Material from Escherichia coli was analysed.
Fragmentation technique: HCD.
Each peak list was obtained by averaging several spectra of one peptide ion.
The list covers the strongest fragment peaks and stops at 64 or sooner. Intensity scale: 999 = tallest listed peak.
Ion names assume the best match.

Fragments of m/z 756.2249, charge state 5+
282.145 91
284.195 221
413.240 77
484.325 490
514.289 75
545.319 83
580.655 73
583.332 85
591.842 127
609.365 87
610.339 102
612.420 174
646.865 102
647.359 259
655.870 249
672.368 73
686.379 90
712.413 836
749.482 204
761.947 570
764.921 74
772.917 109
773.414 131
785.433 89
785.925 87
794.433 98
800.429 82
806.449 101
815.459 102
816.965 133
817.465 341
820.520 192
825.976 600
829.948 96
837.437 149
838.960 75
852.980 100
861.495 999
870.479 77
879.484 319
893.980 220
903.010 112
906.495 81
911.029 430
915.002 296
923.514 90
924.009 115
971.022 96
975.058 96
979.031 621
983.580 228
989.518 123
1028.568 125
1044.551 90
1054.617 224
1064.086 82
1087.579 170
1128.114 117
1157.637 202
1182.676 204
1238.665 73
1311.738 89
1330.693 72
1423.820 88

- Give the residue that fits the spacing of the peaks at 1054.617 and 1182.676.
  That is a gap of 128.059, so it matches glutamine (Q) (residue mass 128.059).

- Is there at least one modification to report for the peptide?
  Yes. The peptide carries the following: carbamidomethylation on C8.

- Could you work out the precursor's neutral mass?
  In daltons, 3776.088, from (m/z − 1.00728) × 5.

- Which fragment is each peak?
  {"y15 2+": 861.495, "y12 2+": 712.413, "b18 2+": 979.031, "y14 2+": 825.976, "y13 2+": 761.947, "y4": 484.325, "y16 2+": 911.029, "y14-NH3 2+": 817.465, "b16 2+": 879.484, "b17 2+": 915.002, "y11-NH3 2+": 647.359, "y11 2+": 655.870, "y8": 983.580, "y9": 1054.617, "b3": 284.195, "y10": 1182.676, "y6": 749.482, "b10": 1157.637, "y7": 820.520, "y5": 612.420, "y10 2+": 591.842, "b19 2+": 1028.568, "b21 2+": 1128.114, "b17 3+": 610.339, "b15 2+": 815.459, "b15-H2O 2+": 806.449, "y15-NH3 2+": 852.980, "y17 2+": 975.058, "b9": 1044.551, "b22 3+": 785.433, "y12": 1423.820, "b6-H2O": 609.365, "y10-NH3 2+": 583.332, "b20 2+": 1064.086, "b17-NH3 2+": 906.495, "b4": 413.240, "b16-H2O 2+": 870.479, "b5": 514.289}

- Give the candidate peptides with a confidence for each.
  GILETITC[Carbamidomethyl]RLKSGVTQAQVAQVLQQAYAHKPLVR
Probability correct: 0.99

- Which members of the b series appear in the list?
  b3, b4, b5, b9, b10, b15, b16, b17, b18, b19, b20, b21 and b22.

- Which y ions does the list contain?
  y4, y5, y6, y7, y8, y9, y10, y11, y12, y13, y14, y15, y16 and y17.